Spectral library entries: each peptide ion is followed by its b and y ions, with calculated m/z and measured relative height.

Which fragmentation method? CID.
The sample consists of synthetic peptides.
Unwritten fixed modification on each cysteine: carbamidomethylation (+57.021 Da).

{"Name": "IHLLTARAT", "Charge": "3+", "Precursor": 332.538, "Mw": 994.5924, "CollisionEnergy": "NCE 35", "ions": [[120.066, 13, "y1"], [126.079, 1, "b2^2"], [174.106, 1, "y3^2"], [191.103, 6, "y2"], [209.624, 12, "y4^2"], [239.163, 7, "b4^2"], [251.150, 10, "b2"], [260.148, 40, "y5^2"], [289.687, 56, "b5^2"], [316.690, 13, "y6^2"], [325.205, 3, "b6^2"], [347.204, 16, "y3"], [364.234, 12, "b3"], [373.232, 3, "y7^2"], [403.256, 5, "b7^2"], [418.241, 58, "y4"], [438.774, 18, "b8^2"], [441.761, 100, "y8^2"], [477.318, 24, "b4"], [519.289, 20, "y5"], [578.366, 5, "b5"], [632.373, 1, "y6"], [649.403, 1, "b6"]]}

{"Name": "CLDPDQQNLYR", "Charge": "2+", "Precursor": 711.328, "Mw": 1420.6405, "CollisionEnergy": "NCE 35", "ions": [[274.122, 12, "b2"], [338.182, 10, "y2"], [347.188, 1, "y5^2"], [389.149, 42, "b3"], [411.217, 1, "y6^2"], [451.266, 6, "y3"], [486.202, 1, "b4"], [517.257, 12, "y8^2"], [565.309, 10, "y4"], [574.770, 16, "y9^2"], [601.229, 4, "b5"], [631.312, 1, "y10^2"], [693.368, 23, "y5"], [729.287, 3, "b6"], [821.426, 9, "y6"], [857.346, 5, "b7"], [936.453, 3, "y7"], [971.389, 3, "b8"], [1033.506, 100, "y8"], [1084.473, 8, "b9"], [1148.533, 47, "y9"], [1247.536, 6, "b10"], [1261.617, 1, "y10"]]}

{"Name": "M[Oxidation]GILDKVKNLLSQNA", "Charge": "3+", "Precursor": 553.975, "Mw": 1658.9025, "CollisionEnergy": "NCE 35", "ions": [[204.098, 15, "y2"], [205.064, 10, "b2"], [318.148, 40, "b3"], [332.156, 4, "y3"], [387.215, 2, "b7^2"], [419.188, 25, "y4"], [431.232, 6, "b4"], [444.251, 3, "y8^2"], [451.262, 6, "b8^2"], [493.785, 3, "y9^2"], [508.284, 8, "b9^2"], [532.273, 41, "y5"], [546.259, 5, "b5"], [557.833, 1, "y10^2"], [564.826, 11, "b10^2"], [615.346, 9, "y11^2"], [621.368, 89, "b11^2"], [645.357, 2, "y6"], [664.884, 23, "b12^2"], [671.888, 100, "y12^2"], [674.354, 5, "b6"], [728.913, 66, "b13^2"], [756.941, 12, "y14^2"], [759.400, 3, "y7"], [773.423, 6, "b7"], [887.495, 1, "y8"], [901.518, 1, "b8"], [986.563, 1, "y9"], [1015.560, 1, "b9"], [1128.645, 1, "b10"], [1229.685, 1, "y11"], [1241.729, 1, "b11"], [1328.761, 1, "b12"], [1342.769, 1, "y12"]]}

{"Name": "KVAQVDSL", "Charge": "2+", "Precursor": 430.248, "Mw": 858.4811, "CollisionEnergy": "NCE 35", "ions": [[132.102, 12, "y1"], [214.137, 1, "b4^2"], [219.134, 41, "y2"], [228.171, 12, "b2"], [263.671, 1, "b5^2"], [299.208, 21, "b3"], [321.184, 1, "b6^2"], [334.161, 47, "y3"], [364.701, 22, "b7^2"], [427.266, 1, "b4"], [433.229, 1, "y4"], [526.335, 100, "b5"], [561.288, 21, "y5"], [632.325, 16, "y6"], [641.362, 58, "b6"], [728.394, 64, "b7"], [731.393, 1, "y7"]]}

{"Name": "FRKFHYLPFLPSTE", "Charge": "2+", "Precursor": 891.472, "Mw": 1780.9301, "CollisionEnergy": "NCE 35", "ions": [[249.108, 1, "y2"], [304.177, 2, "b2"], [336.140, 1, "y3"], [432.272, 2, "b3"], [433.193, 44, "y4"], [496.777, 1, "b7^2"], [545.303, 1, "b8^2"], [546.277, 9, "y5"], [579.340, 3, "b4"], [602.306, 1, "y10^2"], [618.837, 5, "b9^2"], [675.380, 28, "b10^2"], [675.840, 28, "y11^2"], [693.345, 2, "y6"], [716.399, 11, "b5"], [723.906, 7, "b11^2"], [739.888, 2, "y12^2"], [767.422, 13, "b12^2"], [790.398, 53, "y7"], [817.938, 28, "y13^2"], [817.946, 28, "b13^2"], [879.462, 18, "b6"], [903.482, 9, "y8"], [992.547, 100, "b7"], [1066.546, 5, "y9"], [1089.599, 6, "b8"], [1203.604, 6, "y10"], [1236.668, 14, "b9"], [1349.752, 93, "b10"], [1350.673, 41, "y11"], [1478.768, 2, "y12"], [1533.837, 1, "b12"]]}

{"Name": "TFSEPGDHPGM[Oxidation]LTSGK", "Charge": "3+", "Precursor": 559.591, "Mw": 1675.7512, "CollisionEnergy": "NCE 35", "ions": [[204.134, 1, "y2"], [249.123, 10, "b2"], [253.153, 1, "y5^2"], [291.166, 1, "y3"], [326.670, 1, "y6^2"], [336.155, 1, "b3"], [355.181, 1, "y7^2"], [392.214, 1, "y4"], [403.707, 2, "y8^2"], [436.183, 1, "b8^2"], [465.198, 2, "b4"], [472.237, 1, "y9^2"], [505.298, 1, "y5"], [529.750, 1, "y10^2"], [558.261, 1, "y11^2"], [606.788, 15, "y12^2"], [619.272, 1, "b6"], [643.280, 1, "b12^2"], [652.333, 1, "y6"], [671.309, 3, "y13^2"], [709.355, 1, "y7"], [714.825, 100, "y14^2"], [734.299, 1, "b7"], [788.359, 2, "y15^2"], [806.408, 1, "y8"], [871.358, 1, "b8"], [943.467, 1, "y9"], [1115.515, 1, "y11"], [1212.568, 1, "y12"]]}

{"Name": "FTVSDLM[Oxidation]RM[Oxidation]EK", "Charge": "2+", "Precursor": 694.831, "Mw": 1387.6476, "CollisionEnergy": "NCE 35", "ions": [[249.123, 1, "b2"], [276.155, 1, "y2"], [348.192, 1, "b3"], [423.191, 1, "y3"], [435.224, 1, "b4"], [477.723, 1, "y7^2"], [483.739, 1, "b8^2"], [521.239, 2, "y8^2"], [550.251, 1, "b5"], [557.257, 1, "b9^2"], [570.773, 2, "y9^2"], [579.292, 1, "y4"], [621.297, 1, "y10^2"], [621.778, 1, "b10^2"], [663.335, 100, "b6"], [726.327, 1, "y5"], [810.370, 1, "b7"], [839.411, 3, "y6"], [954.438, 1, "y7"], [966.471, 1, "b8"], [1041.470, 1, "y8"], [1113.507, 1, "b9"], [1140.539, 1, "y9"], [1241.586, 1, "y10"], [1242.549, 1, "b10"]]}

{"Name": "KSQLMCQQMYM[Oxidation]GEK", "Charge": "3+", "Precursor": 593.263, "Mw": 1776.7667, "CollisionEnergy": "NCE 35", "ions": [[167.092, 1, "y3^2"], [172.600, 1, "b3^2"], [216.134, 6, "b2"], [229.142, 1, "b4^2"], [276.155, 2, "y2"], [294.662, 2, "b5^2"], [322.141, 6, "y5^2"], [333.177, 15, "y3"], [344.193, 8, "b3"], [374.678, 10, "b6^2"], [387.662, 11, "y6^2"], [438.707, 14, "b7^2"], [451.691, 10, "y7^2"], [457.277, 31, "b4"], [480.212, 21, "y4"], [502.736, 43, "b8^2"], [515.720, 11, "y8^2"], [568.256, 33, "b9^2"], [588.317, 3, "b5"], [595.736, 1, "y9^2"], [643.276, 100, "y5"], [649.788, 5, "b10^2"], [661.256, 38, "y10^2"], [717.798, 15, "y11^2"], [723.306, 15, "b11^2"], [748.348, 23, "b6"], [751.817, 3, "b12^2"], [774.316, 95, "y6"], [781.827, 4, "y12^2"], [816.338, 46, "b13^2"], [825.343, 5, "y13^2"], [876.407, 17, "b7"], [902.375, 34, "y7"], [1004.465, 7, "b8"], [1030.433, 6, "y8"], [1135.506, 2, "b9"], [1190.464, 1, "y9"], [1298.569, 1, "b10"], [1321.504, 1, "y10"]]}

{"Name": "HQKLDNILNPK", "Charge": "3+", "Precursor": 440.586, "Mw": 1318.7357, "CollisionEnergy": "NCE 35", "ions": [[147.113, 4, "y1"], [197.614, 1, "b3^2"], [244.166, 36, "y2"], [254.156, 5, "b4^2"], [266.125, 10, "b2"], [292.692, 1, "y5^2"], [311.669, 59, "b5^2"], [349.713, 2, "y6^2"], [358.208, 18, "y3"], [368.690, 6, "b6^2"], [394.220, 13, "b3"], [407.227, 2, "y7^2"], [425.233, 21, "b7^2"], [463.769, 3, "y8^2"], [471.293, 100, "y4"], [481.775, 7, "b8^2"], [507.304, 7, "b4"], [527.816, 16, "y9^2"], [538.796, 16, "b9^2"], [584.377, 39, "y5"], [587.322, 9, "b10^2"], [591.846, 20, "y10^2"], [622.331, 13, "b5"], [698.420, 42, "y6"], [736.374, 4, "b6"], [813.446, 6, "y7"], [849.458, 1, "b7"], [926.531, 3, "y8"], [962.542, 1, "b8"], [1054.625, 1, "y9"], [1076.585, 1, "b9"]]}

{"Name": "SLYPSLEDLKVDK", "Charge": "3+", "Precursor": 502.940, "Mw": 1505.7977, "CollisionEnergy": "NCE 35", "ions": [[147.113, 1, "y1"], [181.108, 1, "y3^2"], [201.123, 7, "b2"], [245.155, 1, "y4^2"], [262.140, 1, "y2"], [301.697, 1, "y5^2"], [359.211, 1, "y6^2"], [361.208, 1, "y3"], [364.187, 6, "b3"], [423.732, 1, "y7^2"], [461.239, 1, "b4"], [480.274, 1, "y8^2"], [489.303, 1, "y4"], [523.790, 1, "y9^2"], [548.271, 1, "b5"], [572.316, 1, "y10^2"], [602.387, 1, "y5"], [623.340, 1, "b11^2"], [653.848, 100, "y11^2"], [661.356, 1, "b6"], [680.853, 1, "b12^2"], [710.390, 1, "y12^2"], [717.414, 1, "y6"], [790.398, 1, "b7"], [846.457, 1, "y7"], [905.425, 1, "b8"], [959.541, 1, "y8"], [1046.573, 1, "y9"]]}

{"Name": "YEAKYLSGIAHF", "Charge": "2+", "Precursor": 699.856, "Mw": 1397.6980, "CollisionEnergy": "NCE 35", "ions": [[293.113, 11, "b2"], [303.145, 12, "y2"], [316.164, 1, "y6^2"], [364.150, 8, "b3"], [374.182, 12, "y3"], [428.216, 1, "b7^2"], [454.237, 2, "y8^2"], [487.266, 9, "y4"], [492.245, 10, "b4"], [513.269, 2, "b9^2"], [518.285, 11, "y9^2"], [544.288, 18, "y5"], [553.803, 58, "y10^2"], [617.317, 100, "b11^2"], [631.320, 23, "y6"], [655.309, 27, "b5"], [744.404, 24, "y7"], [768.393, 11, "b6"], [855.425, 10, "b7"], [907.467, 50, "y8"], [912.446, 16, "b8"], [1025.530, 12, "b9"], [1035.562, 8, "y9"], [1096.567, 31, "b10"], [1106.599, 13, "y10"], [1233.626, 2, "b11"]]}

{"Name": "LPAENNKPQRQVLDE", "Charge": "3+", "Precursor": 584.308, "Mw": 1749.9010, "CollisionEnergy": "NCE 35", "ions": [[211.144, 6, "b2"], [263.087, 10, "y2"], [282.181, 2, "b3"], [376.171, 3, "y3"], [380.203, 1, "y6^2"], [384.206, 1, "b7^2"], [411.224, 3, "b4"], [432.732, 1, "b8^2"], [444.233, 1, "y7^2"], [475.240, 1, "y4"], [492.759, 11, "y8^2"], [496.762, 3, "b9^2"], [525.267, 2, "b5"], [556.807, 3, "y9^2"], [574.812, 2, "b10^2"], [603.298, 1, "y5"], [613.828, 3, "y10^2"], [638.841, 4, "b11^2"], [639.310, 4, "b6"], [670.849, 14, "y11^2"], [688.376, 30, "b12^2"], [735.371, 39, "y12^2"], [744.918, 46, "b13^2"], [759.400, 1, "y6"], [767.405, 4, "b7"], [770.889, 100, "y13^2"], [802.431, 44, "b14^2"], [819.416, 55, "y14^2"], [887.458, 1, "y7"], [984.511, 10, "y8"], [992.516, 1, "b9"], [1112.606, 1, "y9"], [1148.617, 1, "b10"], [1226.649, 1, "y10"], [1340.692, 1, "y11"], [1375.744, 1, "b12"]]}

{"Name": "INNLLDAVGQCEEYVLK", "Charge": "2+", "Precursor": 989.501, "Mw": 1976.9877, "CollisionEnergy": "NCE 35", "ions": [[342.177, 4, "b3"], [359.265, 2, "y3"], [455.261, 5, "b4"], [522.329, 5, "y4"], [563.266, 1, "y9^2"], [568.345, 6, "b5"], [648.319, 2, "y11^2"], [651.371, 4, "y5"], [683.372, 5, "b6"], [754.409, 5, "b7"], [762.374, 1, "y13^2"], [780.414, 3, "y6"], [853.478, 21, "b8"], [875.938, 2, "y15^2"], [910.499, 4, "b9"], [932.959, 1, "y16^2"], [940.444, 14, "y7"], [1038.558, 4, "b10"], [1068.503, 10, "y8"], [1125.525, 100, "y9"], [1198.589, 1, "b11"], [1224.593, 22, "y10"], [1295.630, 15, "y11"], [1327.631, 2, "b12"], [1410.657, 24, "y12"], [1456.674, 4, "b13"], [1523.741, 9, "y13"], [1619.737, 3, "b14"], [1636.825, 2, "y14"], [1718.805, 5, "b15"], [1750.868, 1, "y15"], [1831.890, 4, "b16"], [1864.911, 1, "y16"]]}

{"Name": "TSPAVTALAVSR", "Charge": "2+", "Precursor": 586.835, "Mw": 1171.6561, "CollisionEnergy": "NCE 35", "ions": [[175.119, 1, "y1"], [189.087, 1, "b2"], [262.151, 3, "y2"], [286.140, 1, "b3"], [357.177, 1, "b4"], [359.216, 1, "y7^2"], [361.219, 5, "y3"], [408.751, 1, "y8^2"], [432.257, 6, "y4"], [444.269, 1, "y9^2"], [456.245, 5, "b5"], [492.795, 100, "y10^2"], [536.311, 1, "y11^2"], [545.341, 5, "y5"], [557.293, 2, "b6"], [616.378, 4, "y6"], [628.330, 2, "b7"], [717.425, 12, "y7"], [741.414, 4, "b8"], [812.451, 3, "b9"], [816.494, 3, "y8"], [887.531, 1, "y9"], [911.520, 3, "b10"], [984.584, 6, "y10"], [998.552, 1, "b11"]]}